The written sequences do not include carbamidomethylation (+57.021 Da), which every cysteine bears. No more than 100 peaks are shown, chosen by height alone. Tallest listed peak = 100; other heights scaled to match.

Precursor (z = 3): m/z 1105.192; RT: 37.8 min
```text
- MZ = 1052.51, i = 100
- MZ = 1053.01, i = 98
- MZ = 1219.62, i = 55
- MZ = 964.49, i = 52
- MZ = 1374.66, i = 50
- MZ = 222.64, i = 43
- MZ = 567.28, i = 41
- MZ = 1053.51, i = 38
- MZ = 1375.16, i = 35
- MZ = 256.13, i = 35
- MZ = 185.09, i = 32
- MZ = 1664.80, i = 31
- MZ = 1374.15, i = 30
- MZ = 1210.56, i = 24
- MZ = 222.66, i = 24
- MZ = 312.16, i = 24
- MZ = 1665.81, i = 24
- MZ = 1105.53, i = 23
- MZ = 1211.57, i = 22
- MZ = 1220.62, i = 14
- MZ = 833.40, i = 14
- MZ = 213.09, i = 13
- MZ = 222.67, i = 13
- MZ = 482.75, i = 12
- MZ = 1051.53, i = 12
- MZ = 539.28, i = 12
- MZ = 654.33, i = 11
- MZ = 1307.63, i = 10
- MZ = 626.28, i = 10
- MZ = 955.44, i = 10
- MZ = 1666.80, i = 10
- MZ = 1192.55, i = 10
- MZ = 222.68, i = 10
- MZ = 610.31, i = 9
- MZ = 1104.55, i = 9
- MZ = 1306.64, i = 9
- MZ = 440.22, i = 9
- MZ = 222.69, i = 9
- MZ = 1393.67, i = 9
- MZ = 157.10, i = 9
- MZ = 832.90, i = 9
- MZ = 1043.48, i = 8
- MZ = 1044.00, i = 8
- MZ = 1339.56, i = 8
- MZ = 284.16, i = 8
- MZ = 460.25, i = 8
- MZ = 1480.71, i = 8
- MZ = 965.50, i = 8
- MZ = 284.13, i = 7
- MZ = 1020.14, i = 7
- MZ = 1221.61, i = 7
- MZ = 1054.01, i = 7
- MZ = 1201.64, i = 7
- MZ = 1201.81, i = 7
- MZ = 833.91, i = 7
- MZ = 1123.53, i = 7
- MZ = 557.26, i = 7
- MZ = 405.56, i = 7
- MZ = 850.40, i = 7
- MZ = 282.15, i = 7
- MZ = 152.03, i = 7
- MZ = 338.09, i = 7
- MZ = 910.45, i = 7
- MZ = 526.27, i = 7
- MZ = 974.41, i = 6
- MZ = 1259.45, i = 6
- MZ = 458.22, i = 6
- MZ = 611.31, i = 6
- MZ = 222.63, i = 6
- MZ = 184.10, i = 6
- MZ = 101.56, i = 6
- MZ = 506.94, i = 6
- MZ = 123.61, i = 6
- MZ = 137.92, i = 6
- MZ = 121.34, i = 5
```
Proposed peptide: SPAPDVPADTTASPPSASPSSSSPASPAAAGHTRPS, secure, 98%
Modified residues: none
Source protein: Microtubule-associated serine/threonine-protein kinase 3 (MAST3, O60307)
Organism: Homo sapiens
Residues whose order the peaks leave open: S1-P2, P4-V6, P7-D9, T10-A12, P14-S18, P19-S20, P24-A25, P27-A30, G31-H32, T33-S36
Ion assignments: y13 = 1219.62, y10 = 964.49, b6 = 567.28, b3 = 256.13, b2 = 185.09, y18 = 1664.80, y30 2+ = 1374.15, b13 = 1210.56, internal-PDV = 312.16, y18 isotope = 1665.81, b13 isotope = 1211.57, y13 isotope = 1220.62, y18 2+ isotope = 833.40, internal-PD = 213.09, y10 2+ = 482.75, y11 = 1051.53, a6 = 539.28, y6 = 654.33, y14 isotope = 1307.63, y18 2nd isotope = 1666.80, b13-H2O = 1192.55, y13 2+ = 610.31, y14 = 1306.64, internal-PPSAS = 440.22, y15 = 1393.67, a2 = 157.10, y18 2+ = 832.90, y23-NH3 2+ = 1044.00, y4 = 460.25, y16 = 1480.71, y10 isotope = 965.50, internal-APD = 284.13, y13 2nd isotope = 1221.61, y18 2+ 2nd isotope = 833.91, b12 = 1123.53, internal-PADTTA = 557.26, b9 = 850.40, internal-SPP = 282.15, y11 2+ = 526.27

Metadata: Sample origin: Homo sapiens. Conditions of this sample: material: bladder tissue; method: LC-MS/MS, Q Exactive HF. Fragmented by HCD.